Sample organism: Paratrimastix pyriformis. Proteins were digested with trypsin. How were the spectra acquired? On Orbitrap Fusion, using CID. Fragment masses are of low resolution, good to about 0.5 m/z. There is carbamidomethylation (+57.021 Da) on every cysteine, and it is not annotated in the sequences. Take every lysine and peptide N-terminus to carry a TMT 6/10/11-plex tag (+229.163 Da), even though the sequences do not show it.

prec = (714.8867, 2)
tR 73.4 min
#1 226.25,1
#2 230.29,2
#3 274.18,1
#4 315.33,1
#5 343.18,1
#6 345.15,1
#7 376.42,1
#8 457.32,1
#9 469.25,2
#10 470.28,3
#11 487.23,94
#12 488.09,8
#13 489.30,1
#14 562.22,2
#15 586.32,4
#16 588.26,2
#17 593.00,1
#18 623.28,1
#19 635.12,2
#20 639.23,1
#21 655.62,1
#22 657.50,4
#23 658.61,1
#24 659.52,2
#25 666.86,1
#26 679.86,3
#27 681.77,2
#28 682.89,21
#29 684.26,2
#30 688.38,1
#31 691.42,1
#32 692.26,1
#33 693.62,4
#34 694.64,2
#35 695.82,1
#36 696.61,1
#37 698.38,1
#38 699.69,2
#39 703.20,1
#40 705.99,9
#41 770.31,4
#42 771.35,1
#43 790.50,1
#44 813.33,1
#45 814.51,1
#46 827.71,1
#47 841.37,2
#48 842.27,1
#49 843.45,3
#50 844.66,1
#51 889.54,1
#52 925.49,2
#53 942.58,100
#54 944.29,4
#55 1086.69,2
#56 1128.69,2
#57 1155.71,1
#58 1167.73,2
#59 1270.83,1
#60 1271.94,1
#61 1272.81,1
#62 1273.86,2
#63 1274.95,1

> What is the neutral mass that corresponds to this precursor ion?
Using (m/z − 1.00728) × 2, the mass is 1427.759 Da.

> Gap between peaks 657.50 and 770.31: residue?
Subtraction gives 112.81, which matches the residue mass of leucine or isoleucine (L/I) (113.08).

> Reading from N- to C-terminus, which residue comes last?
That is arginine (R).

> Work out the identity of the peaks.
487.23 (y4); 843.45 (y8); 1086.69 (y10 +NE); 586.32 (b3 +INE); 657.50 (b4 +A); 770.31 (b5 +L); 942.58 (b7 +GD); 469.25 (y4-H2O); 470.28 (y4-NH3); 705.99 (parent-H2O++); 488.09 (y4 isotope); 658.61 (b4 isotope); 771.35 (b5 isotope)

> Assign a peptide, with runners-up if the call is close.
1. INEALGDPQSR, confident

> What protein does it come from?
Coatomer subunit alpha (CopA) (PAPYR_4014, A0ABQ8UL54), residues 750 to 760.

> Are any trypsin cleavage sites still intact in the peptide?
Missed cleavages: none.

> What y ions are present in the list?
y4, y8 and y10.